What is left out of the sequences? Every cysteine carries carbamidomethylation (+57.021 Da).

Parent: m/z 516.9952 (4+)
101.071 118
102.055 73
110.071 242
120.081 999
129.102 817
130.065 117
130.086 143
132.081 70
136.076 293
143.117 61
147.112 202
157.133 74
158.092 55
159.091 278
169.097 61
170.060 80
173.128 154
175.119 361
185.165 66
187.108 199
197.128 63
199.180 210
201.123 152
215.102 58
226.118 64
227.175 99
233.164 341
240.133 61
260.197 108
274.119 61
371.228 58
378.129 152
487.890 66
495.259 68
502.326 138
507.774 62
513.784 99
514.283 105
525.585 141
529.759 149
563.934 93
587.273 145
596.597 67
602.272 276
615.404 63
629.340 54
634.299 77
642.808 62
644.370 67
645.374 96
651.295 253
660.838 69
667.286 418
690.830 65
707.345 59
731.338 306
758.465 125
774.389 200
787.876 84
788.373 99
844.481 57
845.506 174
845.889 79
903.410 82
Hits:
#1 LFDDLKCDAERENFHR: almost certain, 99%
Modified residues: only the fixed ones; Chemical formula: C88H133N27O29S; Error: +1.6 ppm; Bond coverage: 9 of 15; Source protein: Protein unc-45 homolog A (UNC45A, Q9H3U1); Position in protein: 378-393; Order taken from the database: A9-H15
Matched peaks: E immonium 102.055; H immonium 110.071; F immonium 120.081; y1-NH3 158.092; y1 175.119; a2 233.164; int(FDD) 378.129; y11+++ 487.890; y12+++ 525.585; y8++ 529.759; y13+++ 563.934; y9++ 587.273; y14+++ 602.272; y15+++ 651.295; y10++ 667.286; y11++ 731.338; y12++ 787.876; y12++ iso1 788.373

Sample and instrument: The sample material stems from Homo sapiens. Sample details: material: cell line; strain: OVCA433. For digestion, trypsin was used. The fragmentation method was HCD.